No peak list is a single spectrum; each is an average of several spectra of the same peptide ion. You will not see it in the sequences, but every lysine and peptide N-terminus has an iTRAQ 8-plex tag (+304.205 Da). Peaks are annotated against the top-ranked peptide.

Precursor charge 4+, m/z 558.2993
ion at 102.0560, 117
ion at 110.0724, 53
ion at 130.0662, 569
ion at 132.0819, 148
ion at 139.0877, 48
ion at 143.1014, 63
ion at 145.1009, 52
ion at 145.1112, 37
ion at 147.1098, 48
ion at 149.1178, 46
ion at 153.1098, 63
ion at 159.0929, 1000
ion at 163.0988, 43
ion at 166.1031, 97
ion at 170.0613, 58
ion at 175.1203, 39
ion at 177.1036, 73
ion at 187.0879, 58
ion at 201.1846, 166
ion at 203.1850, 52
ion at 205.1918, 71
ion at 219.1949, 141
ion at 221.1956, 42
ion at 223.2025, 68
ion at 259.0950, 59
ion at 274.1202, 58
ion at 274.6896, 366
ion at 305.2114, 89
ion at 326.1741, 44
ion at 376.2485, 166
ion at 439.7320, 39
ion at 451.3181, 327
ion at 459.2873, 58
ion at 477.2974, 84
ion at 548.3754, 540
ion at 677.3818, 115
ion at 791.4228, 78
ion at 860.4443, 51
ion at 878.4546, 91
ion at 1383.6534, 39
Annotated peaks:
102.0560: imm E
159.0929: imm W
274.1202: internal SW
274.6896: y2^2
305.2114: whole tag
376.2485: b1
451.3181: y1
459.2873: b2-H2O
477.2974: b2
548.3754: y2
677.3818: b4
791.4228: b5
860.4443: b6-H2O
878.4546: b6
1383.6534: b10
What it could be:
#1 ATAENSWGFDWLPK, confident
Mods: only the fixed ones; Formula: C90[13C]14H152N24[15N]2O28; Calculated mass: 2229.1680 Da; Explained intensity: 59%; Cleavages seen: 8 of 13; Residues whose order the peaks leave open: A3-E4, W7-D10, W11-L12

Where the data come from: Sample from Escherichia coli. Fragmentation technique: HCD.